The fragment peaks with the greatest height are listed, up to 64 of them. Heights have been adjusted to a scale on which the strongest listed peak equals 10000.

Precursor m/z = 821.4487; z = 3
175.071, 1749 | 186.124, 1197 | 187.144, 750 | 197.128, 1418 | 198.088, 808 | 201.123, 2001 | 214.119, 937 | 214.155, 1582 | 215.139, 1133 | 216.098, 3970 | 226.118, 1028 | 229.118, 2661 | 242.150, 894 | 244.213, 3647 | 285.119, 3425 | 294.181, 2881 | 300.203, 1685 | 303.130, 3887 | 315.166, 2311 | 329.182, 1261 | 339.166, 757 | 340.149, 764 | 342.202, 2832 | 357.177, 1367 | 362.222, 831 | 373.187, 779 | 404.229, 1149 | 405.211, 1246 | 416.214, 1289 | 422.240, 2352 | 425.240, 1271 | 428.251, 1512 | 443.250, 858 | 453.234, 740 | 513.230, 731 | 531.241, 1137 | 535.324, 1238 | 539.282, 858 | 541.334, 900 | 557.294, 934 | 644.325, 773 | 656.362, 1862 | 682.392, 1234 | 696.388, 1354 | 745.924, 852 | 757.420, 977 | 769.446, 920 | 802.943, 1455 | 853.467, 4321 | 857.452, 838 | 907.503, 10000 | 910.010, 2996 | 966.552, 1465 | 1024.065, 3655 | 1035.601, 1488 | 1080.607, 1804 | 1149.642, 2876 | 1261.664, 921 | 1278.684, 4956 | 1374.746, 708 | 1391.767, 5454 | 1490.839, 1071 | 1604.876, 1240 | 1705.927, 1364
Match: SSQIDLLTNVIENKPQFIQFK (almost certain, 99%)
Modified residues: none | Molecular formula: C112H180N28O34 | Precursor error: +1.1 ppm | Intensity explained: 86% | From protein: Vta1/callose synthase N-terminal domain-containing protein (EHI_010040, C4M0R8) | Position in protein: 54-74 | Organism: Entamoeba histolytica | Neutral mass: 2461.324 Da
Peak labels:
175.071, 1749 [b2] | 186.124, 1197 [int NV-CO] | 187.144, 750 [int LT-CO] | 197.128, 1418 [int LT-H2O] | 198.088, 808 [int SQ-H2O] | 201.123, 2001 [int ID-CO] | 214.119, 937 [int NV] | 214.155, 1582 [int QI-CO] | 215.139, 1133 [int LT] | 216.098, 3970 [int SQ] | 226.118, 1028 [int PQ] | 229.118, 2661 [int ID] | 242.150, 894 [int QI] | 244.213, 3647 [n/a] | 285.119, 3425 [b3-H2O] | 294.181, 2881 [y2] | 300.203, 1685 [n/a] | 303.130, 3887 [b3] | 315.166, 2311 [int TNV] | 329.182, 1261 [int SQI] | 339.166, 757 [n/a] | 340.149, 764 [n/a] | 342.202, 2832 [int IDL] | 357.177, 1367 [int QID] | 362.222, 831 [n/a] | 373.187, 779 [int PQF] | 404.229, 1149 [y3-H2O] | 405.211, 1246 [y3-NH3] | 416.214, 1289 [b4] | 422.240, 2352 [y3] | 425.240, 1271 [n/a] | 428.251, 1512 [int LTNV] | 443.250, 858 [int DLLT] | 453.234, 740 [n/a] | 513.230, 731 [b5-H2O] | 531.241, 1137 [b5] | 535.324, 1238 [y4] | 539.282, 858 [n/a] | 541.334, 900 [n/a] | 557.294, 934 [n/a] | 644.325, 773 [b6] | 656.362, 1862 [n/a] | 682.392, 1234 [y5] | 696.388, 1354 [y11++] | 745.924, 852 [y12++] | 757.420, 977 [n/a] | 769.446, 920 [n/a] | 802.943, 1455 [y13++] | 853.467, 4321 [y14++] | 857.452, 838 [n/a] | 907.503, 10000 [y7] | 910.010, 2996 [y15++] | 966.552, 1465 [y16++] | 1024.065, 3655 [y17++] | 1035.601, 1488 [y8] | 1080.607, 1804 [y18++] | 1149.642, 2876 [y9] | 1261.664, 921 [y10-NH3] | 1278.684, 4956 [y10] | 1374.746, 708 [y11-NH3] | 1391.767, 5454 [y11] | 1490.839, 1071 [y12] | 1604.876, 1240 [y13] | 1705.927, 1364 [y14]

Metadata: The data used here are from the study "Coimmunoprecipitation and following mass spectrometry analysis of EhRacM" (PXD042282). The sample analysed here came from Entamoeba histolytica HM-1:IMSS. Sample details: strain: HM-1:IMSS; material: trophozoites; genotype: empty vector (pEhEx-HA mock); treatment: DSP crosslinking; medium: BIS medium; extract: anti-HA co-immunoprecipitation eluate. Proteolysis was carried out with trypsin. Tandem mass spectra were obtained on Orbitrap Fusion Lumos.